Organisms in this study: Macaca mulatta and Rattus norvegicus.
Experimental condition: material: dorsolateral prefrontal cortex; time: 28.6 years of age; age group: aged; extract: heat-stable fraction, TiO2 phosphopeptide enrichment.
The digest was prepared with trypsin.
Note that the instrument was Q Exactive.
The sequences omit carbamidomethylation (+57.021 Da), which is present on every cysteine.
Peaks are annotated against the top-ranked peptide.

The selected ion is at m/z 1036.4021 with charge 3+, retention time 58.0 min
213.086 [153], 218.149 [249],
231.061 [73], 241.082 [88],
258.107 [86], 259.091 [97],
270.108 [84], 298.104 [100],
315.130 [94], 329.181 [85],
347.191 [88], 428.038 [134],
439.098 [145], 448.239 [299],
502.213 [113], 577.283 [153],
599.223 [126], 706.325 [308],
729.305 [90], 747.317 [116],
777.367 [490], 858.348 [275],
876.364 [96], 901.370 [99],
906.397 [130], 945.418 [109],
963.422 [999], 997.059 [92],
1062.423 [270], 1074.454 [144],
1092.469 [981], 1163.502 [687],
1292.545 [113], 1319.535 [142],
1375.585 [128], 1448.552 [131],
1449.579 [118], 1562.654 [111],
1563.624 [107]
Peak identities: y2 +AK at 218.149, y3 +E at 347.191, y4 +T at 448.239, y5 +E at 577.283, y6 +E at 706.325, y7 +A at 777.367, y8 +E at 906.397, y9 +G at 963.422, y10 +E at 1092.469, y11 +A at 1163.502, y12 +E at 1292.545, b7 at 747.317, b8 +E at 876.364, b10 +GE at 1062.423, b12 +QE at 1319.535, b13 +E at 1448.552, y3-H2O at 329.181, y9-H2O at 945.418, y10-H2O at 1074.454, y13-H3PO4 at 1375.585, b7-H2O at 729.305, b8-H2O at 858.348, internal EE-H2O at 241.082, internal EQ at 258.107, internal EE at 259.091, internal GEQ at 315.130
Best hit: EGSSEKEEGEQEEGET[+79.9663]EAEGEAEETEAK, probability 99%
Calculated mass: 3106.1783 Da
Intensity explained: 82%
Cleavages seen: 16 of 27
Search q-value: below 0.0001
Source protein: Neurofilament medium polypeptide (NEFM, F6XT64)
Residues the ladder does not order: E1-E7, G9-E10, Q11-E12, G14-T16, A27-K28